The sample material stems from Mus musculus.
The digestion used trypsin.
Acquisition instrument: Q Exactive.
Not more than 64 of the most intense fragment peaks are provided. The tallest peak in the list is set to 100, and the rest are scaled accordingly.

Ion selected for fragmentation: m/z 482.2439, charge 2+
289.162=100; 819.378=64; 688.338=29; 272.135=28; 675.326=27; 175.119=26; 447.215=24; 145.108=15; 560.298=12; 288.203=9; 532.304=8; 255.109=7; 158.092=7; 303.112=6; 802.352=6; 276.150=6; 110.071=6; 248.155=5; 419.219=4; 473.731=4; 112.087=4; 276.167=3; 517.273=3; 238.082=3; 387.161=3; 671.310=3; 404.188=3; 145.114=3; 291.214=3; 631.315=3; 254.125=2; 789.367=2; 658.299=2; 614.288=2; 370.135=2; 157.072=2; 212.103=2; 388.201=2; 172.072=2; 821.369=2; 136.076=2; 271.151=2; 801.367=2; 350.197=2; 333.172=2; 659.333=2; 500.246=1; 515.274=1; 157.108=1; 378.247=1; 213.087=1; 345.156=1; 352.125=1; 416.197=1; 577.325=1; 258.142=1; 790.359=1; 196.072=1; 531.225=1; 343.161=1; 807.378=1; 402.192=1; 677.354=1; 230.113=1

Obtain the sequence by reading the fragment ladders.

The neutral mass calculated from the precursor m/z 482.2439 and charge 2+ is 962.473 Da.

y ions read from the C-terminal end; the starting point is water plus a proton (19.018):
y1 175.119: +156.101 = R
y2 289.162: +114.043 = N
y3 404.188: +115.026 = D
y4 517.273: +113.085 = L/I
y5 631.315: +114.042 = N
y6 688.338: +57.023 = G
From the final y ion to the whole peptide (MH+): 275.14 = M with the terminal +144.10

We read the b series from the N-terminus, starting from a proton (1.007):
b1 276.150: +275.143 = M with the terminal +144.10
b2 333.172: +57.022 = G
b3 447.215: +114.043 = N
b4 560.298: +113.083 = L/I
b5 675.326: +115.028 = D
b6 789.367: +114.041 = N
Final b -> MH+ less water: 156.10 = R

The peptide matched here is (+144.10)-MGNLDNR; its mass is calculated as 962.473 Da. The ladders do not distinguish L from I.

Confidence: firm
Ion assignments: 289.16 (y2+), 688.34 (y6+), 272.14 (y2-NH3+), 675.33 (b5+), 175.12 (y1+), 447.22 (b3+), 145.11 (intact tag), 560.30 (b4+), 532.30 (a4+), 158.09 (y1-NH3+), 276.15 (b1+), 248.16 (a1+), 419.22 (a3+), 473.73 (p-NH3++), 112.09 (imm. R-NH3), 517.27 (y4+), 387.16 (y3-NH3+), 671.31 (y6-NH3+), 404.19 (y3+), 631.32 (y5+), 789.37 (b6+), 658.30 (b5-NH3+), 614.29 (y5-NH3+), 172.07 (int. GN), 271.15 (y2-H2O+), 333.17 (b2+), 500.25 (y4-NH3+), 157.11 (y1-H2O+), 343.16 (int. NLD)